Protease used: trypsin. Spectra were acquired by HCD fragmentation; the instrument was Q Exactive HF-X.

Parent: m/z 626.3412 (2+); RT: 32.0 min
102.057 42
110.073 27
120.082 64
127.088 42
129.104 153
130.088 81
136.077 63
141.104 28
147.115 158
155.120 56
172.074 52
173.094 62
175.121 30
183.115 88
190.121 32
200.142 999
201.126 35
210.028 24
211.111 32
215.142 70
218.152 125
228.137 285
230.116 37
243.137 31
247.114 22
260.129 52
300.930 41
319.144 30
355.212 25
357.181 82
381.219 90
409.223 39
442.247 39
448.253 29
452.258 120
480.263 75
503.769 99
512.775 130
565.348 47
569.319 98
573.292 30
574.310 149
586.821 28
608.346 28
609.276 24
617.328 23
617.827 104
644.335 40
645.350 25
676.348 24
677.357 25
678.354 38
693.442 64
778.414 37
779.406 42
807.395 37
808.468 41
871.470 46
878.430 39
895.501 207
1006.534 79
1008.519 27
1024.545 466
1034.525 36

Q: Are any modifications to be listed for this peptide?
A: None to report.

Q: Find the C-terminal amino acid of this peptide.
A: It is lysine (K).

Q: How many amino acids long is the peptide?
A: It has 11 residues.

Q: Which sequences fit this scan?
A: NIESDKIAYAK
Posterior probability: 99%
Competing matches: n/a

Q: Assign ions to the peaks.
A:
| m/z | ion |
|---|---|
| 102.057 | imm E |
| 129.104 | y1-H2O |
| 130.088 | y1-NH3 |
| 136.077 | imm Y |
| 147.115 | y1 |
| 200.142 | a2 |
| 201.126 | y2-NH3 |
| 211.111 | b2-NH3 |
| 215.142 | internal-IE-CO |
| 218.152 | y2 |
| 228.137 | b2 |
| 243.137 | internal-IE |
| 357.181 | b3 |
| 381.219 | y3 |
| 448.253 | y8²⁺ |
| 452.258 | y4 |
| 503.769 | y9-H2O²⁺ |
| 512.775 | y9²⁺ |
| 565.348 | y5 |
| 569.319 | y10²⁺ |
| 617.827 | parent-NH3²⁺ |
| 693.442 | y6 |
| 808.468 | y7 |
| 871.470 | b8 |
| 895.501 | y8 |
| 1006.534 | y9-H2O |
| 1024.545 | y9 |
| 1034.525 | b9 |

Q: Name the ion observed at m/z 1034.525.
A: m/z 1034.525 is labelled b9, which refers to the first 9 residues (NIESDKIAY), charge 1+.

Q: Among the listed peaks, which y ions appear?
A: y1, y2, y3, y4, y5, y6, y7, y8, y9 and y10.

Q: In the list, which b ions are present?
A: b2, b3, b8 and b9.